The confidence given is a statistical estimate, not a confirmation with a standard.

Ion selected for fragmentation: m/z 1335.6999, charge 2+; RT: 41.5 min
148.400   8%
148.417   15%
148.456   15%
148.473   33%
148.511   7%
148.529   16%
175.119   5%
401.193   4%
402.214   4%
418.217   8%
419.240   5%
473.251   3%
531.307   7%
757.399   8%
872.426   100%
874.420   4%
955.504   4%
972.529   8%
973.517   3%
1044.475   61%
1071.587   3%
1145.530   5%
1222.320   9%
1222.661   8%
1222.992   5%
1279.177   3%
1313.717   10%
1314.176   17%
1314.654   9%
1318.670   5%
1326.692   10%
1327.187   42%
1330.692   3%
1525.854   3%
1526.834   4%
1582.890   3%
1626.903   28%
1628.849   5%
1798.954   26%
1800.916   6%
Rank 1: NFRLPEDGDTPIIMVGPGTGIAPFR
Probability: 90%
Alternative assignments: n/a
Precursor mass error: +8.1 ppm
Taxon: Akkermansia muciniphila
Measured neutral mass: 2669.385 Da
Fragment ions:
* 175.119 = y1
* 401.193 = b3-NH3
* 402.214 = y3-NH3
* 418.217 = b3
* 419.240 = y3
* 473.251 = y4-NH3
* 531.307 = b4
* 757.399 = b6
* 872.426 = b7
* 955.504 = y10-NH3
* 972.529 = y10
* 1044.475 = b9
* 1071.587 = y11
* 1145.530 = b10
* 1326.692 = parent-H2O++
* 1327.187 = parent-NH3++
* 1525.854 = y15
* 1626.903 = y16
* 1798.954 = y18

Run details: In terms of species, the sample is from Akkermansia muciniphila ATCC BAA-835. Experimental condition: strain: MucT (ATCC BAA-835); material: cells; medium: basal medium; treatment: vehicle control; time: 21 h. Cleaved with trypsin. Precursors were fragmented using HCD; instrument: Orbitrap Exploris 480.